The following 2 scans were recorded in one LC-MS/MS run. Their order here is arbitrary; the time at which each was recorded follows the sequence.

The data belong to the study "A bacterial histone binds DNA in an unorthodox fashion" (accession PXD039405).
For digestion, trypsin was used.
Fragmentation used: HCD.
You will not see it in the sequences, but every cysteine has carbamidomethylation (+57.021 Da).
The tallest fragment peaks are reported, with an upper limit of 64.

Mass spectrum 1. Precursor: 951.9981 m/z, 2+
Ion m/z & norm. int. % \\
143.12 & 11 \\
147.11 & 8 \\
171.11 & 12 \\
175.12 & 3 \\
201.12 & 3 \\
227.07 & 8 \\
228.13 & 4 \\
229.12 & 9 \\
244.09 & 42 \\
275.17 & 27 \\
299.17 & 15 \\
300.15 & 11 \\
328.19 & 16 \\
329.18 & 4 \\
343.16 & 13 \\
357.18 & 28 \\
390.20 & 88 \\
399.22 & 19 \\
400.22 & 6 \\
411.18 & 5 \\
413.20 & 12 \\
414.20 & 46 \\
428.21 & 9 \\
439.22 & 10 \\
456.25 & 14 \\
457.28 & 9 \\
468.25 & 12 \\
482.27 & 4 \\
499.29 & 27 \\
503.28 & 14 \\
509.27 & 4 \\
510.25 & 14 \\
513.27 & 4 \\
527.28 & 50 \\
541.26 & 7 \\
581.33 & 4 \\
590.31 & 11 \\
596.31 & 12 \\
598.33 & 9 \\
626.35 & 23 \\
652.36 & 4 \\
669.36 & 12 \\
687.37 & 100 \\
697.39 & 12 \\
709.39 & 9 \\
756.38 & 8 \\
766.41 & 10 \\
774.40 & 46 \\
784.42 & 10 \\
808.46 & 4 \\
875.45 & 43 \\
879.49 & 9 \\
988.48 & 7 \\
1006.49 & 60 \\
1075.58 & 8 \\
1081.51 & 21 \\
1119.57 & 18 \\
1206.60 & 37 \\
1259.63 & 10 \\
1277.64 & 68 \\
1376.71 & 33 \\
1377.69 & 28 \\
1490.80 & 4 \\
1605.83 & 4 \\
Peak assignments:
147.11,y1
275.17,y3
390.20,y4
503.28,y5
590.31,y6
687.37,y7
774.40,y8
875.45,y9
1006.49,y10
1119.57,y11
1206.60,y12
1277.64,y13
1376.71,y14
171.11,b2
299.17,b3
414.20,b4
527.28,b5
626.35,b6
697.39,b7
784.42,b8
201.12,y2-NH3
669.36,y7-H2O
756.38,y8-H2O
988.48,y10-H2O
1259.63,y13-H2O
509.27,b5-H2O
510.25,b5-NH3
766.41,b8-H2O
879.49,b9-H2O
143.12,a2
499.29,a5
228.13,internal VQ
229.12,internal DL
244.09,internal QD
328.19,internal DLV
343.16,internal VQD
357.18,internal QDL
399.22,internal DLVA
413.20,internal PSIN[+0.9840]
541.26,internal PSIN[+0.9840]GA
Candidates:
1. AVQDLVASLMTSPSIN[+0.9840]GAK, 0.99
Eluted at 134.0 min

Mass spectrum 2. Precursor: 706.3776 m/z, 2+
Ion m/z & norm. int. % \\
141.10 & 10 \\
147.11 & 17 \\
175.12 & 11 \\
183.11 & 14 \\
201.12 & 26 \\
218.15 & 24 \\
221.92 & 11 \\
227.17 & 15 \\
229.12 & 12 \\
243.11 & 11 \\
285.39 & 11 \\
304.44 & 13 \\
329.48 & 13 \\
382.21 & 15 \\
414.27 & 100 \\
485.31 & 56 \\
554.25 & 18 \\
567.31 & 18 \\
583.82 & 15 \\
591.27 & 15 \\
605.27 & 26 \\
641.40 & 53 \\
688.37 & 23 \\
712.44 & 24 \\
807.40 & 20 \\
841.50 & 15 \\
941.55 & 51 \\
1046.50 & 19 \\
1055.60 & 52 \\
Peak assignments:
147.11,y1
218.15,y2
414.27,y4
485.31,y5
712.44,y7
941.55,y9
1055.60,y10
229.12,b2
583.82,y11-NH3++
554.25,b5-H2O
201.12,a2
243.11,internal QN
Candidates:
1. EVQNTQVQAPVAK, 0.99
Eluted at 52.2 min